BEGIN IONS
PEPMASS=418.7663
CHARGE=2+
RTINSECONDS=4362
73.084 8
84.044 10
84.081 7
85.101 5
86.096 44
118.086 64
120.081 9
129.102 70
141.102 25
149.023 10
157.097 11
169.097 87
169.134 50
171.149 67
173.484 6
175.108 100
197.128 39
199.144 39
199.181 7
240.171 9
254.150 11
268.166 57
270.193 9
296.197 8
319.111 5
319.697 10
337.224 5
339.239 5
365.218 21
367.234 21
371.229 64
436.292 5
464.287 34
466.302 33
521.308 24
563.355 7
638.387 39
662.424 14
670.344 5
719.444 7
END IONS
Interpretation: VVAPPGVVV
Confidence in the match: 80%
Could also be: anything else [20%]
Peak identities: 118.086 y1 +V | 638.387 y7 | 199.144 b2 +VV | 367.234 b4 +AP | 464.287 b5 +P | 521.308 b6 +G | 719.444 b8 +VV | 171.149 a2 | 339.239 a4 | 436.292 a5 | 254.150 internal PGV | 268.166 internal VAP | 365.218 internal VAPP

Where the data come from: The sample was sourced from Homo sapiens. Sample details: run type: fraction series; strain: SK-N-MC expressing HLA-A*02:01; material: cells; health: Ewing sarcoma; treatment: interferon gamma; dose: 100 IU/mL; time: 24 h; extract: HLA class I peptides (bb7.2 immunoprecipitation); fraction: 8. No digest: the peptides were measured without adding a protease. Mass spectrometer: Orbitrap Fusion. Fragmentation method: HCD.